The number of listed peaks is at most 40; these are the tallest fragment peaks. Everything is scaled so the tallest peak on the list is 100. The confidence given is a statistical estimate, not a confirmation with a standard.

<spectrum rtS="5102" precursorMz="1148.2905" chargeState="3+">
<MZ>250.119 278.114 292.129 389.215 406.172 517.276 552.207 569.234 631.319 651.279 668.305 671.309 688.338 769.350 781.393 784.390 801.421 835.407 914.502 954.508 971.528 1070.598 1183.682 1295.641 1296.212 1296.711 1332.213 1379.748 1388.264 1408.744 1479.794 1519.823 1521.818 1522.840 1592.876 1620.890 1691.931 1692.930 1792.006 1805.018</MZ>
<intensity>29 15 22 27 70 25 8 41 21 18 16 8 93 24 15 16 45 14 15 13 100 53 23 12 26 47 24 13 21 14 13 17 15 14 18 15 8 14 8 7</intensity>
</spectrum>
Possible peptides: {"NYQYVLAPNVIRLENEETLLVGILGNGANQK": "very likely"}
Mods: none | Elemental formula: C153H248N42O48 | Monoisotopic mass: 3441.8256 Da | Measured neutral mass: 3441.850 Da | Stretches of unproven order: N1-Y2, P8-L19, G27-A28, N29-K31
Peak identities: 971.528 = y10 | 688.338 = y7 | 406.172 = b3 | 1070.598 = y11 | 1296.711 = y24^2+ iso1 | 801.421 = y8 | 569.234 = b4 | 250.119 = a2 | 389.215 = y3 | 1296.212 = y24^2+ | 517.276 = y5 | 1183.682 = y12 | 292.129 = int(YQ) | 631.319 = y6 | 1388.264 = y26^2+ | 651.279 = b5-NH3 | 784.390 = y8-NH3 | 668.305 = b5 | 781.393 = b6 | 278.114 = b2 | 914.502 = y9 | 835.407 = b7-NH3 | 1379.748 = y26-NH3^2+ | 954.508 = y10-NH3 | 552.207 = b4-NH3 | 671.309 = y7-NH3

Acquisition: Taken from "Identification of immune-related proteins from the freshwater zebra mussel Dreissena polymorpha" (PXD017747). Sample from Dreissena polymorpha. The study looks for immune proteins of the zebra mussel Dreissena polymorpha by exposing pooled hemolymph ex vivo for 4 h to the protozoan Cryptosporidium parvum or to RNA poly I:C (a virus mimic), against unexposed controls. Hemocytes and plasma were analysed separately by label-free shotgun proteomics, with five replicates per condition and compartment. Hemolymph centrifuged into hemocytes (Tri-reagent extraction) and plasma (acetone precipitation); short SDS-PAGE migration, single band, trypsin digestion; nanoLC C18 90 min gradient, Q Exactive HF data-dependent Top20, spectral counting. The digesting enzyme was trypsin. Instrument = Q Exactive HF.